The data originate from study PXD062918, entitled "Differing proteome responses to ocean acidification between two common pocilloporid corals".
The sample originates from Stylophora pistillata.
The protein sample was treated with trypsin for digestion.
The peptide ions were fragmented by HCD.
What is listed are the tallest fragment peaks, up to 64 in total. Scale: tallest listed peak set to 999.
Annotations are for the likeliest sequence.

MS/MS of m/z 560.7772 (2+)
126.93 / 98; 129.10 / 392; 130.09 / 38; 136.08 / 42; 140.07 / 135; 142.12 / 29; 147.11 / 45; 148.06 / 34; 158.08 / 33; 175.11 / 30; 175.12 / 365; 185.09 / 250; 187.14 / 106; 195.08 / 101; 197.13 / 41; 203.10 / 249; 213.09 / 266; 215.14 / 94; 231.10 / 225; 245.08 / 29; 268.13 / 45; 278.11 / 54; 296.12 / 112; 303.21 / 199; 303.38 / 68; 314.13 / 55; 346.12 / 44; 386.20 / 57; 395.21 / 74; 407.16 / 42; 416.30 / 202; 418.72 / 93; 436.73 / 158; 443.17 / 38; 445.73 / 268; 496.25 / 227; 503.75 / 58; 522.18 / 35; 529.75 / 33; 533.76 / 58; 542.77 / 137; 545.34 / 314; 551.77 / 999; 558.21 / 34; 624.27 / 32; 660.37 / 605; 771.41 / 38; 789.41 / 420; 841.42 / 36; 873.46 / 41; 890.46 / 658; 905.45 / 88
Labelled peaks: y1 175.12, a2 203.10, b2-18 213.09, b2 231.10, int. ED 245.08, y2 303.21, b3-18 314.13, int. TED 346.12, y6-18^2 386.20, y6^2 395.21, y3 416.30, y7-18^2 436.73, b4-18 443.17, y7^2 445.73, y8^2 496.25, y4 545.34, precursor-18^2 551.77, b5-18 558.21, y5 660.37, y6-18 771.41, y6 789.41, y7 890.46
Proposed peptide: ETTEDEIKR
Reliability: 0.99
Mods: none | Monoisotopic mass: 1119.5408 Da | Precursor error: -0.8 ppm | Intensity explained: 70% | Backbone bonds with an ion: 8 of 8 | Source protein: Biotin biosynthesis bifunctional protein BioHC (bioC, A0A2B4RWP0) | Species: Stylophora pistillata